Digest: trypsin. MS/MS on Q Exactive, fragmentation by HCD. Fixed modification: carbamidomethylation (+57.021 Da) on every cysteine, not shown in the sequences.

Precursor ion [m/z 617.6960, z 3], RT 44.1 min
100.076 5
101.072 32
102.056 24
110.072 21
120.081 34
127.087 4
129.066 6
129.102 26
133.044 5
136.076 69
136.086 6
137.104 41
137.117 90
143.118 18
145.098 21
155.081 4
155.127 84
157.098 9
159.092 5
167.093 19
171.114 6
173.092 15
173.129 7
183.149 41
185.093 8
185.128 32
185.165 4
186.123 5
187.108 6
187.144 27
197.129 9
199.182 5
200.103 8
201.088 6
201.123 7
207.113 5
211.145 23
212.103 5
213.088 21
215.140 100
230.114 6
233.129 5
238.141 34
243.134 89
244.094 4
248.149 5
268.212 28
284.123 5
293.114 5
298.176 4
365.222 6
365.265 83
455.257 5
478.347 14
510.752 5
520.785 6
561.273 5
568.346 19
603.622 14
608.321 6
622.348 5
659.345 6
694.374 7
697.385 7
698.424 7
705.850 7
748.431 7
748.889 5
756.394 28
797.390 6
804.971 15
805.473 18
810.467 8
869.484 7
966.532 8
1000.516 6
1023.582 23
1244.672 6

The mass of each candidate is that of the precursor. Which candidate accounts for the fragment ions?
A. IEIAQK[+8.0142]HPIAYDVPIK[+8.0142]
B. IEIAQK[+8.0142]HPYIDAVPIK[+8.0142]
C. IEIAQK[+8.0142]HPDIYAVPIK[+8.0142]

Pick C, IEIAQK[+8.0142]HPDIYAVPIK[+8.0142].

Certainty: 99%
Annotation: {"101.072": "Imm-Q", "102.056": "Imm-E", "110.072": "Imm-H", "136.076": "Imm-Y", "137.117": "y1-H2O", "143.118": "internal-AV-CO", "155.127": "y1", "171.114": "internal-AV", "183.149": "internal-PI-CO", "185.093": "internal-PD-CO", "185.128": "internal-IA", "197.129": "internal-VP", "200.103": "internal-AQ", "211.145": "internal-PI", "213.088": "internal-PD", "215.140": "a2", "243.134": "b2", "268.212": "y2", "365.265": "y3", "455.257": "y8-NH3²⁺", "520.785": "b9²⁺", "694.374": "b12²⁺", "698.424": "y6", "748.431": "y13²⁺", "804.971": "y14²⁺", "805.473": "y14²⁺ M+1", "810.467": "b7-H2O", "869.484": "y15²⁺", "1023.582": "y9"}